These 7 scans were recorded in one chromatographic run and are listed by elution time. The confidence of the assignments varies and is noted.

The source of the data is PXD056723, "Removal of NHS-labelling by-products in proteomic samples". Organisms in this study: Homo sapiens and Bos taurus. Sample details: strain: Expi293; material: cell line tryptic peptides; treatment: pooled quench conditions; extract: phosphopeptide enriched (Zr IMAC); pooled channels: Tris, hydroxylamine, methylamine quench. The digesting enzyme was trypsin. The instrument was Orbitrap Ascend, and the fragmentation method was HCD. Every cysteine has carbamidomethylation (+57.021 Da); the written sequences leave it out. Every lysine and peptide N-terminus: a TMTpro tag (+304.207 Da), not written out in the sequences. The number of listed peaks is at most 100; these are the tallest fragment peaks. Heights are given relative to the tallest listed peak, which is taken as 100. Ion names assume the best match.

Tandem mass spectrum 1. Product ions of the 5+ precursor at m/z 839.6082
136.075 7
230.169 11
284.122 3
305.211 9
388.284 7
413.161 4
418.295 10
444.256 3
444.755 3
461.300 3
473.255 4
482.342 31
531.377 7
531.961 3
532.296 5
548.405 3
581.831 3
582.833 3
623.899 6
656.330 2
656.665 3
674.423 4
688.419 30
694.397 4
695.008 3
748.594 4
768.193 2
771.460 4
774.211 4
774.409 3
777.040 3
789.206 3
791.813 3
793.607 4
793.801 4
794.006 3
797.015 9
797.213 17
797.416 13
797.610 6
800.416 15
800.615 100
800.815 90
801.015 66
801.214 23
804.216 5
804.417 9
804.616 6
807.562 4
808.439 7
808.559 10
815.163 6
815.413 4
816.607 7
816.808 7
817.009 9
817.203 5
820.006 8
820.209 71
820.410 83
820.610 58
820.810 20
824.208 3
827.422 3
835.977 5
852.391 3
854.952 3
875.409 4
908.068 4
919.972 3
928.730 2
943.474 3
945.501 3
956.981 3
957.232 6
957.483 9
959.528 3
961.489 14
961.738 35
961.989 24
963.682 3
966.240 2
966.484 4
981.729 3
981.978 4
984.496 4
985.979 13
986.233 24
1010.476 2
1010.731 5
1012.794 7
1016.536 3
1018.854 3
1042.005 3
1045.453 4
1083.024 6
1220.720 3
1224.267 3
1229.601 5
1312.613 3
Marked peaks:
694.397 y3 +KQD
808.439 y4 +N
945.501 y5 +H
473.255 y5 2+
531.961 y8 3+ +TKD
854.952 y9 2+ +D
656.330 y11 3+ +EE
418.295 b1 +L
531.377 b2 +L
963.682 b3 +K
482.342 b3 2+
623.899 b6 2+ +PGE
688.419 b7 2+ +E
1083.024 y13-H3PO4 2+
771.460 b9-H3PO4 2+
835.977 b10-H3PO4 2+
957.483 b11-H2O 2+
820.006 parent-H3PO4 5+
136.075 immonium Y
305.211 cleaved tag
532.296 y8 3+ iso1
656.665 y11 3+ iso1
Peptide call: LLKPGEEPS[+79.9663]EYT[+79.9663]DEEDTKDHNKQD (55%) / LLKPGEEPS[+79.9663]EYTDEEDT[+79.9663]KDHNKQD (15%) / LLKPGEEPS[+79.9663]EY[+79.9663]TDEEDTKDHNKQD (15%)
The fragments leave the site open.
Measured neutral mass: 4193.005 Da

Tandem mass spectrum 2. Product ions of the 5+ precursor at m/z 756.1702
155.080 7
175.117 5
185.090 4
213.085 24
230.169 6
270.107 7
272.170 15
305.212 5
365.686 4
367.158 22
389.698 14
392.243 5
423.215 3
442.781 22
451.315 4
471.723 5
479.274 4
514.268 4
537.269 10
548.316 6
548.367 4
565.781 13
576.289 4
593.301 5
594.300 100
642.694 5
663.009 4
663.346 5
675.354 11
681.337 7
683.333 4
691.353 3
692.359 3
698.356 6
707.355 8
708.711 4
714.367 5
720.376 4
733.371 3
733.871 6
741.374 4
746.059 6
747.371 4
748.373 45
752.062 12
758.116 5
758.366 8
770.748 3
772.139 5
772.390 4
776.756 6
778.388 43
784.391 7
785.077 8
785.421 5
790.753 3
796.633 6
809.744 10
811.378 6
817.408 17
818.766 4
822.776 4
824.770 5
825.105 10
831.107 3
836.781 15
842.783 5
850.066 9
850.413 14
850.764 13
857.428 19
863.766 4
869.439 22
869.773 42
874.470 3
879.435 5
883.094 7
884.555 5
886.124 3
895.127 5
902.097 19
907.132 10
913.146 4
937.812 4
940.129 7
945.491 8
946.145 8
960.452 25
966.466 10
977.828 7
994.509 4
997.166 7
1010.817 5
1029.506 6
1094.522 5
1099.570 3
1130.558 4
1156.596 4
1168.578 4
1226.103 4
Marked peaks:
175.117 y1 +R
272.170 y2 +P
681.337 y7
778.388 y8 +P
389.698 y8 2+
879.435 y9 +T
966.466 y10 +S
1094.522 y11 +Q
960.452 y20 2+
663.009 b14 3+
714.367 b16 3+ +PG
752.062 b17 3+ +L
857.428 b21 3+
895.127 b22 3+ +I
937.812 b23 3+ +Q
884.555 b5-H3PO4
442.781 b5-H3PO4 2+
305.212 cleaved tag
663.346 b14 3+ iso1
Peptide call: LLRQS[+79.9663]PPLPGREEEPGLGDSGIQSTPGSGHAPR (90%)
Mods: phosphorylation on S5 | Elemental formula: C152[13C]7H260N47[15N]2O55P | Explained intensity: 23% | Backbone bonds with an ion: 12 of 32 | Species: Homo sapiens | Measured neutral mass: 3775.815 Da

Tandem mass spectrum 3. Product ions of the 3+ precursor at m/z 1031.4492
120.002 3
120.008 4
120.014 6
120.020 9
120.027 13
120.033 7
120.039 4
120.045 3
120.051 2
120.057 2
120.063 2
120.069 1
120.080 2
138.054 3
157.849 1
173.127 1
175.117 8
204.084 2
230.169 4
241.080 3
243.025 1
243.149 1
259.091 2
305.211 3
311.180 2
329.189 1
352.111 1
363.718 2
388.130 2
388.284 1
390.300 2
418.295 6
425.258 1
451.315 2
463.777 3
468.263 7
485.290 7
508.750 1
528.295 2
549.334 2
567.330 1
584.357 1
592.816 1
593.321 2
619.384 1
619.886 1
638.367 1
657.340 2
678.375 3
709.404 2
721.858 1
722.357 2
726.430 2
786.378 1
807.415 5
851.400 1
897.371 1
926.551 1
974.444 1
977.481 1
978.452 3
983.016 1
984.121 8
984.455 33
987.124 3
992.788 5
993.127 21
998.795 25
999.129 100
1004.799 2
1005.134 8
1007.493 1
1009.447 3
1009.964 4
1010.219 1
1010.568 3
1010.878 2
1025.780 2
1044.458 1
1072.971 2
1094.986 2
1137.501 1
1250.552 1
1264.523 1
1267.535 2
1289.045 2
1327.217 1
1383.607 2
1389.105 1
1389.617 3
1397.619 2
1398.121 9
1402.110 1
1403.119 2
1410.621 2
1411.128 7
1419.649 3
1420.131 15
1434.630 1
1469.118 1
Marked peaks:
175.117 y1 +R
485.290 y4 +PGR
243.149 y4 2+
584.357 y5 +V
726.430 y7 +AA
363.718 y7 2+
926.551 y9 +SI
463.777 y9 2+
528.295 y10 2+ +E
592.816 y11 2+ +E
657.340 y12 2+ +E
721.858 y13 2+ +E
786.378 y14 2+ +E
1009.447 y18 2+
418.295 b1 +I
549.334 b2 +M
678.375 b3 +E
807.415 b4 +E
468.263 y4-NH3
567.330 y5-NH3
638.367 y6-NH3
709.404 y7-NH3
1289.045 y23-H3PO4 2+
977.481 b6-H3PO4
1410.621 b23-H3PO4 2+
390.300 a1
998.795 parent-H3PO4 3+
1025.780 parent-NH3 3+
311.180 int PGR
388.130 int EEE
305.211 cleaved tag
722.357 y13 2+ iso1
1411.128 b23-H3PO4 2+ iso1
Peptide call: IMEETS[+79.9663]GMEEEEEEESIAAVPGRR (70%) / IMEET[+79.9663]SGMEEEEEEESIAAVPGRR (25%)
The fragments leave the site open.
Species: Homo sapiens | Measured neutral mass: 3091.326 Da

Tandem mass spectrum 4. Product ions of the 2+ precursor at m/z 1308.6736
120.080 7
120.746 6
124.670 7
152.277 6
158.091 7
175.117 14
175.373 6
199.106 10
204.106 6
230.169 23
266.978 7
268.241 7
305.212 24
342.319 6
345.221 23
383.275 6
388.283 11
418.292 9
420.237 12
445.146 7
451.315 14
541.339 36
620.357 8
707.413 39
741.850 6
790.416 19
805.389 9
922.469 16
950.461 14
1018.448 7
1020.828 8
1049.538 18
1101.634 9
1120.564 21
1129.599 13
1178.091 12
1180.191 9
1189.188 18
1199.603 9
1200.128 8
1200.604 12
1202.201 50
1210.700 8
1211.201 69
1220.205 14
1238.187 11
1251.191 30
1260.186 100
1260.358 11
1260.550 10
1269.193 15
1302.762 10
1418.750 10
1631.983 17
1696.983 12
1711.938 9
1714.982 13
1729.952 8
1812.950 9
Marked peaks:
175.117 y1 +R
345.221 y3 +LG
541.339 y5 +PV
805.389 y7 +PS[+79.9663]
1199.603 y11
420.237 b1 +D
620.357 b3 +LS
158.091 y1-NH3
707.413 y7-H3PO4
1101.634 y11-H3PO4
1711.938 y13-NH3
790.416 b5-H3PO4
305.212 cleaved tag
1200.604 y11 iso1
Peptide call: DLSTS[+79.9663]PKPSPIPS[+79.9663]PVLGR (65%) / DLST[+79.9663]SPKPSPIPS[+79.9663]PVLGR (20%)
The fragments leave the site open.
Species: Homo sapiens | Measured neutral mass: 2615.333 Da

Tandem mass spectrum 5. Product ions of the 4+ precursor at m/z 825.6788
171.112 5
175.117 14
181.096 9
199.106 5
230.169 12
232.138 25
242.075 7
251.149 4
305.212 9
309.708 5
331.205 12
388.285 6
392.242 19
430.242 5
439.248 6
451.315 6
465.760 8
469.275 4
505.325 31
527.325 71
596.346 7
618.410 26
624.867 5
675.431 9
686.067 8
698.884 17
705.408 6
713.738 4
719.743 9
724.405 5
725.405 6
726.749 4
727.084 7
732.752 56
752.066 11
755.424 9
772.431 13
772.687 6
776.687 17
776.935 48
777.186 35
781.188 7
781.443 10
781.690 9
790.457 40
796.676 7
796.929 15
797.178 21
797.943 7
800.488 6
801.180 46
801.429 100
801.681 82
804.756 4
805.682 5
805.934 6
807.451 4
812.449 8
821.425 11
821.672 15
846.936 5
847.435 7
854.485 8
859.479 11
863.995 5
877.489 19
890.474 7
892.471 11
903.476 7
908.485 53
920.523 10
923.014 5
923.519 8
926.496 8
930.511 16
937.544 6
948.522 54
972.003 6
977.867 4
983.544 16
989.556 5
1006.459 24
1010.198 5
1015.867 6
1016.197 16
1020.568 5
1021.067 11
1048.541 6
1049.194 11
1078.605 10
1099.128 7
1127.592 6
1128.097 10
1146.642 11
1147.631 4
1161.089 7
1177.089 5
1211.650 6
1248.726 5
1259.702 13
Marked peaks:
175.117 y1 +R
232.138 y2 +G
331.205 y3 +V
527.325 y5 +PV
1006.459 y9
392.242 b1 +S
505.325 b2 +L
618.410 b3 +L
675.431 b4 +G
790.457 b5 +D
877.489 b6 +S
948.522 b7 +A
1259.702 b10 +PTL
698.884 b11 2+ +H
755.424 b12 2+ +L
812.449 b13 2+ +N
686.067 b14 3+ +K
596.346 y6-H3PO4
724.405 y7-H3PO4
908.485 y9-H3PO4
846.936 y13-H3PO4 2+
903.476 y14-H3PO4 2+
972.003 y15-H3PO4 2+
1127.592 y18-H3PO4 2+
859.479 b6-H2O
930.511 b7-H2O
920.523 a7
801.180 parent-H3PO4 4+
821.425 parent-NH3 4+
171.112 int LG
181.096 int PT-H2O
199.106 int PT
251.149 int LH
305.212 cleaved tag
801.429 parent-H3PO4 4+ iso1
801.681 parent-H3PO4 4+ iso2
821.672 parent-NH3 4+ iso1
847.435 y13-H3PO4 2+ iso1
1128.097 y18-H3PO4 2+ iso1
Peptide call: SLLGDSAPTLHLNKGT[+79.9663]PSQS[+79.9663]PVVGR (98%)
Mods: phosphorylation on T16 and phosphorylation on S20 | Elemental formula: C125[13C]14H235N35[15N]4O48P2 | Explained intensity: 59% | Backbone bonds with an ion: 17 of 24 | Species: Homo sapiens | Measured neutral mass: 3298.686 Da

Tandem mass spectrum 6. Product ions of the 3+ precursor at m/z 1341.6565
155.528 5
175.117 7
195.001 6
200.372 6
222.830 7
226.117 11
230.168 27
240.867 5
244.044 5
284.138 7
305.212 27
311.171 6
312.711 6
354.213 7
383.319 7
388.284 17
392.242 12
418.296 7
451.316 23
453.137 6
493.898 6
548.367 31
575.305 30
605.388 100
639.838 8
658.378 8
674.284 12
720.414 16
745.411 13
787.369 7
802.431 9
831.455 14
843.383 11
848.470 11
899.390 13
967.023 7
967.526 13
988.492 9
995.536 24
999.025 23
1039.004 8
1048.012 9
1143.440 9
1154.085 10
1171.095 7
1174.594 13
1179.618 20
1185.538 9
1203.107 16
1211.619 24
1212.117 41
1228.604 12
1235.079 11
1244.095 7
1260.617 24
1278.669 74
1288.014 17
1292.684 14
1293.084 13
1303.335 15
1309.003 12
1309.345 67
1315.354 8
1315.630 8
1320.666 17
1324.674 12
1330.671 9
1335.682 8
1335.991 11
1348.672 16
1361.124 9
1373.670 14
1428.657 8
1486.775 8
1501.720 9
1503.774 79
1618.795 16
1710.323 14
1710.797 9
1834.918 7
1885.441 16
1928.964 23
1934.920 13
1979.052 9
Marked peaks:
451.316 y1 +K
548.367 y2 +P
605.388 y3 +G
720.414 y4 +D
848.470 y5 +Q
995.536 y6 +F
1278.669 y8 +PW
639.838 y8 2+
1503.774 y10 +PQ
1618.795 y11 +D
1928.964 y14 +PNV
392.242 b1 +S
843.383 b5
1185.538 b9
1428.657 b12 +SGV
1048.012 b15 2+ +M[+15.9949]SK
1260.617 b19 2+
575.305 b3-H3PO4
745.411 b5-H3PO4
802.431 b6-H3PO4
988.492 b8-H3PO4
1174.594 b10-H3PO4
1330.671 b12-H3PO4
999.025 b15-H3PO4 2+
1039.004 b15-H2O 2+
1211.619 b19-H3PO4 2+
1309.003 parent-H3PO4 3+
1335.991 parent-NH3 3+
226.117 int PQ
284.138 int PW
311.171 int PNV
674.284 int PWFQD
305.212 cleaved tag
1212.117 b19-H3PO4 2+ iso1
Peptide call: SNS[+79.9663]GLGGEVSGVM[+15.9949]SKPNVDPQPWFQDGPK (90%) / S[+79.9663]NSGLGGEVSGVM[+15.9949]SKPNVDPQPWFQDGPK (10%)
The fragments leave the site open.
Mods: phosphorylation on S3 and oxidation on M13 | Elemental formula: C155[13C]21H276N39[15N]6O57PS | Explained intensity: 56% | Backbone bonds with an ion: 14 of 28 | Species: Homo sapiens | Measured neutral mass: 4021.948 Da

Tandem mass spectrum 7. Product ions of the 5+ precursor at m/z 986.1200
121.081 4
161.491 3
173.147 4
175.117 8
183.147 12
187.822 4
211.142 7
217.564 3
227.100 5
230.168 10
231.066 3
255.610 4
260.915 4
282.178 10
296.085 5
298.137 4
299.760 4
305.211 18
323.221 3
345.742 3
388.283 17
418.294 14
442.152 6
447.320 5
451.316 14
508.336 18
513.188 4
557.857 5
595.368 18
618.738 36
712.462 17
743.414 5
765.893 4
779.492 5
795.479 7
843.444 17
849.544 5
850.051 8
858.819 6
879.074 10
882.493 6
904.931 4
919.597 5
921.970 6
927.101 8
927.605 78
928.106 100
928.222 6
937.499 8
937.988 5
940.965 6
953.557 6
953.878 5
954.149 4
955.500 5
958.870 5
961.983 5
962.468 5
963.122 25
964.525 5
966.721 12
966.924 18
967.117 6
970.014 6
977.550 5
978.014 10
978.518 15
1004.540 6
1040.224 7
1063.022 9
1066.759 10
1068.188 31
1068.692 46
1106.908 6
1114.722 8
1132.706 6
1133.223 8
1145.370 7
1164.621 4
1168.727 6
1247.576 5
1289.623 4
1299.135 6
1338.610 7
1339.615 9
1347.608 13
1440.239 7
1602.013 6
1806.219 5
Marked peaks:
175.117 y1 +R
1114.722 y7
557.857 y7 2+
879.074 y10 2+ +PIK
927.605 y11 2+ +P
618.738 y11 3+
963.122 y12 2+ +A
1068.188 y14 2+ +PL
712.462 y14 3+
1132.706 y15 2+ +E
958.870 y21 3+
418.294 b1 +I
843.444 b10 2+
978.014 b13-H3PO4 2+
1247.576 b18-H3PO4 2+
1347.608 b20-H3PO4 2+
282.178 int PLA
298.137 int AEP
305.211 cleaved tag
928.106 y11 2+ iso1
978.518 b13-H3PO4 2+ iso1
1068.692 y14 2+ iso1
Peptide call: ILSSM[+15.9949]GNDDKSS[+79.9663]IAGS[+79.9663]EDAEPLAPPIKPIKPVTR (15%) / ILSSM[+15.9949]GNDDKS[+79.9663]SIAGS[+79.9663]EDAEPLAPPIKPIKPVTR (15%) / ILS[+79.9663]SM[+15.9949]GNDDKSSIAGS[+79.9663]EDAEPLAPPIKPIKPVTR (15%) / ILSS[+79.9663]M[+15.9949]GNDDKSSIAGS[+79.9663]EDAEPLAPPIKPIKPVTR (10%)
The fragments leave the site open.
Measured neutral mass: 4925.564 Da